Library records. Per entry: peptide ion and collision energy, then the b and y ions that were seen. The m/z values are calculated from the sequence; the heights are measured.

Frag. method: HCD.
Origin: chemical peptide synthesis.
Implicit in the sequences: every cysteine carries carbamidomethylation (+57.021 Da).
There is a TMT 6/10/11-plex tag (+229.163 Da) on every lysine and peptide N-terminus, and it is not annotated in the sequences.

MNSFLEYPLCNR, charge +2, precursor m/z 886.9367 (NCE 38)
m/z:175.12 rel:51.0 id:y1,
m/z:289.16 rel:19.0 id:y2,
m/z:361.21 rel:59.0 id:b1,
m/z:449.19 rel:14.0 id:y3,
m/z:475.25 rel:40.0 id:b2,
m/z:562.29 rel:47.0 id:b3,
m/z:659.33 rel:52.0 id:y5,
m/z:709.35 rel:57.0 id:b4,
m/z:822.39 rel:86.0 id:y6,
m/z:951.48 rel:100.0 id:b6,
m/z:1064.52 rel:17.0 id:y8,
m/z:1114.54 rel:36.0 id:b7,
m/z:1211.60 rel:12.0 id:b8,
m/z:1298.62 rel:11.0 id:y10,
m/z:1324.68 rel:3.0 id:b9,
m/z:1412.66 rel:18.0 id:y11,
m/z:1598.75 rel:6.0 id:b11

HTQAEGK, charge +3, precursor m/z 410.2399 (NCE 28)
m/z:184.12 rel:4.0 id:b1(2+),
m/z:217.15 rel:5.0 id:y2(2+),
m/z:234.64 rel:5.0 id:b2(2+),
m/z:298.67 rel:73.0 id:b3(2+),
m/z:334.19 rel:46.0 id:b4(2+),
m/z:367.23 rel:28.0 id:b1,
m/z:376.28 rel:18.0 id:y1,
m/z:398.71 rel:14.0 id:b5(2+),
m/z:433.30 rel:100.0 id:y2,
m/z:468.28 rel:20.0 id:b2,
m/z:562.34 rel:54.0 id:y3,
m/z:596.34 rel:16.0 id:b3,
m/z:633.38 rel:49.0 id:y4,
m/z:667.37 rel:9.0 id:b4

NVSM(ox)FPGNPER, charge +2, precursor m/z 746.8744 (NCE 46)
m/z:175.12 rel:76.0 id:y1,
m/z:304.16 rel:3.0 id:y2,
m/z:344.21 rel:100.0 id:b1,
m/z:401.21 rel:27.0 id:y3,
m/z:443.28 rel:39.0 id:b2,
m/z:482.22 rel:1.0 id:y8(2+),
m/z:515.26 rel:6.0 id:y4,
m/z:530.31 rel:55.0 id:b3,
m/z:572.28 rel:7.0 id:y5,
m/z:669.33 rel:29.0 id:y6,
m/z:677.35 rel:8.0 id:b4,
m/z:816.40 rel:13.0 id:y7,
m/z:824.42 rel:2.0 id:b5

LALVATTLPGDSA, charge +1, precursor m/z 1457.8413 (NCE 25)
m/z:343.25 rel:3.6 id:b1,
m/z:414.29 rel:6.0 id:b2,
m/z:446.19 rel:10.8 id:y5,
m/z:527.38 rel:14.5 id:b3,
m/z:559.27 rel:3.6 id:y6,
m/z:626.44 rel:34.9 id:b4,
m/z:697.48 rel:34.9 id:b5,
m/z:798.53 rel:33.7 id:b6,
m/z:832.40 rel:1.2 id:y9,
m/z:899.58 rel:47.0 id:b7,
m/z:1012.66 rel:100.0 id:b8,
m/z:1166.73 rel:2.4 id:b10,
m/z:1281.76 rel:18.1 id:b11,
m/z:1368.79 rel:4.8 id:b12

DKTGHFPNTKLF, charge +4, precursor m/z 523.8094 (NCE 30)
m/z:166.09 rel:3.0 id:y1,
m/z:279.17 rel:3.0 id:y2,
m/z:333.20 rel:12.0 id:b5(3+),
m/z:345.20 rel:4.0 id:b1,
m/z:382.22 rel:12.0 id:b6(3+),
m/z:414.57 rel:2.0 id:b7(3+),
m/z:430.77 rel:7.0 id:b4(2+),
m/z:452.59 rel:13.0 id:b8(3+),
m/z:474.79 rel:37.0 id:y6(2+),
m/z:486.27 rel:6.0 id:b9(3+),
m/z:499.30 rel:100.0 id:b5(2+),
m/z:548.32 rel:8.0 id:y7(2+),
m/z:572.83 rel:85.0 id:b6(2+),
m/z:583.35 rel:2.0 id:y11(3+),
m/z:605.36 rel:6.0 id:b10(3+),
m/z:636.43 rel:7.0 id:y3,
m/z:643.05 rel:1.0 id:b11(3+),
m/z:645.36 rel:1.0 id:y9(2+),
m/z:678.38 rel:1.0 id:b8(2+),
m/z:737.48 rel:7.0 id:y4,
m/z:851.52 rel:6.0 id:y5,
m/z:948.57 rel:8.0 id:y6

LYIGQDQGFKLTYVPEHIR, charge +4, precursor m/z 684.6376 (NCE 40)
m/z:175.12 rel:50.0 id:y1,
m/z:213.13 rel:2.0 id:y3(2+),
m/z:288.20 rel:8.0 id:y2,
m/z:326.18 rel:18.0 id:y5(2+),
m/z:343.25 rel:43.0 id:b1,
m/z:425.26 rel:30.0 id:y3,
m/z:506.32 rel:95.0 id:b2,
m/z:554.30 rel:12.0 id:y4,
m/z:606.35 rel:2.0 id:y13(3+),
m/z:619.40 rel:69.0 id:b3,
m/z:651.36 rel:100.0 id:y5,
m/z:676.42 rel:42.0 id:b4,
m/z:742.94 rel:8.0 id:y10(2+),
m/z:750.43 rel:17.0 id:y6,
m/z:804.48 rel:21.0 id:b5,
m/z:804.96 rel:15.0 id:b10(2+),
m/z:816.48 rel:4.0 id:y11(2+),
m/z:844.99 rel:14.0 id:y12(2+),
m/z:861.50 rel:11.0 id:b11(2+),
m/z:909.02 rel:9.0 id:y13(2+),
m/z:912.03 rel:5.0 id:b12(2+),
m/z:913.49 rel:23.0 id:y7,
m/z:919.51 rel:28.0 id:b6,
m/z:966.53 rel:9.0 id:y14(2+),
m/z:1014.54 rel:13.0 id:y8,
m/z:1047.57 rel:3.0 id:b7,
m/z:1104.59 rel:6.0 id:b8,
m/z:1127.62 rel:7.0 id:y9

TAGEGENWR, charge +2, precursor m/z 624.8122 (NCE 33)
m/z:175.12 rel:100.0 id:y1,
m/z:331.22 rel:69.0 id:b1,
m/z:361.20 rel:19.0 id:y2,
m/z:402.26 rel:44.0 id:b2,
m/z:459.28 rel:16.0 id:b3,
m/z:475.24 rel:73.0 id:y3,
m/z:588.32 rel:90.0 id:b4,
m/z:645.34 rel:28.0 id:b5,
m/z:661.31 rel:77.0 id:y5,
m/z:774.38 rel:79.0 id:b6,
m/z:790.35 rel:6.0 id:y6,
m/z:847.37 rel:27.0 id:y7,
m/z:888.43 rel:84.0 id:b7,
m/z:918.41 rel:57.0 id:y8,
m/z:1074.51 rel:23.0 id:b8

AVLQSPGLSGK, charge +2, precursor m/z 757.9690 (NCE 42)
m/z:301.21 rel:100.0 id:b1,
m/z:376.28 rel:12.0 id:y1,
m/z:394.25 rel:1.0 id:y6(2+),
m/z:400.28 rel:74.0 id:b2,
m/z:433.30 rel:18.0 id:y2,
m/z:513.36 rel:30.0 id:b3,
m/z:520.33 rel:19.0 id:y3,
m/z:633.41 rel:4.0 id:y4,
m/z:641.42 rel:20.0 id:b4,
m/z:690.43 rel:6.0 id:y5,
m/z:728.45 rel:8.0 id:b5,
m/z:787.49 rel:28.0 id:y6,
m/z:874.52 rel:9.0 id:y7,
m/z:882.52 rel:2.0 id:b7,
m/z:995.61 rel:1.0 id:b8,
m/z:1002.58 rel:2.0 id:y8,
m/z:1115.66 rel:2.0 id:y9

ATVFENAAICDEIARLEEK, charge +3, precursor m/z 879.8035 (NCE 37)
m/z:301.21 rel:61.9 id:b1,
m/z:376.28 rel:52.4 id:y1,
m/z:402.26 rel:76.2 id:b2,
m/z:452.28 rel:4.8 id:y5(2+),
m/z:487.80 rel:4.8 id:y6(2+),
m/z:501.32 rel:71.4 id:b3,
m/z:505.32 rel:38.1 id:y2,
m/z:544.34 rel:28.6 id:y7(2+),
m/z:608.86 rel:100.0 id:y8(2+),
m/z:634.36 rel:23.8 id:y3,
m/z:648.39 rel:38.1 id:b4,
m/z:666.37 rel:9.5 id:y9(2+),
m/z:746.39 rel:9.5 id:y10(2+),
m/z:747.45 rel:33.3 id:y4,
m/z:777.43 rel:38.1 id:b5,
m/z:802.93 rel:9.5 id:y11(2+),
m/z:838.45 rel:14.3 id:y12(2+),
m/z:873.97 rel:4.8 id:y13(2+),
m/z:891.48 rel:23.8 id:b6,
m/z:930.99 rel:19.0 id:y14(2+),
m/z:945.98 rel:4.8 id:b15(2+),
m/z:962.51 rel:23.8 id:b7,
m/z:995.51 rel:14.3 id:y15(2+),
m/z:1033.55 rel:33.3 id:b8,
m/z:1067.05 rel:4.8 id:b17(2+),
m/z:1069.04 rel:23.8 id:y16(2+),
m/z:1118.58 rel:9.5 id:y17(2+),
m/z:1146.64 rel:14.3 id:b9,
m/z:1169.10 rel:14.3 id:y18(2+),
m/z:1216.71 rel:9.5 id:y8,
m/z:1421.69 rel:4.8 id:b11,
m/z:1491.77 rel:4.8 id:y10

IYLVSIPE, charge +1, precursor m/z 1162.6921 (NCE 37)
m/z:245.11 rel:8.0 id:y2,
m/z:343.25 rel:64.0 id:b1,
m/z:506.32 rel:100.0 id:b2,
m/z:619.40 rel:91.0 id:b3,
m/z:718.47 rel:58.0 id:b4,
m/z:805.50 rel:51.0 id:b5,
m/z:918.59 rel:2.0 id:b6

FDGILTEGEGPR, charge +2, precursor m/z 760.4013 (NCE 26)
m/z:175.12 rel:5.0 id:y1,
m/z:272.17 rel:4.0 id:y2,
m/z:329.19 rel:84.0 id:y3,
m/z:377.24 rel:24.0 id:b1,
m/z:492.27 rel:100.0 id:b2,
m/z:515.26 rel:52.0 id:y5,
m/z:549.29 rel:5.0 id:b3,
m/z:644.30 rel:5.0 id:y6,
m/z:662.37 rel:19.0 id:b4,
m/z:745.35 rel:10.0 id:y7,
m/z:775.46 rel:20.0 id:b5,
m/z:858.43 rel:17.0 id:y8,
m/z:876.50 rel:9.0 id:b6,
m/z:971.52 rel:3.0 id:y9,
m/z:1005.55 rel:43.0 id:b7,
m/z:1028.54 rel:93.0 id:y10,
m/z:1062.57 rel:7.0 id:b8,
m/z:1143.56 rel:19.0 id:y11,
m/z:1191.61 rel:69.0 id:b9,
m/z:1248.63 rel:11.0 id:b10,
m/z:1345.68 rel:4.0 id:b11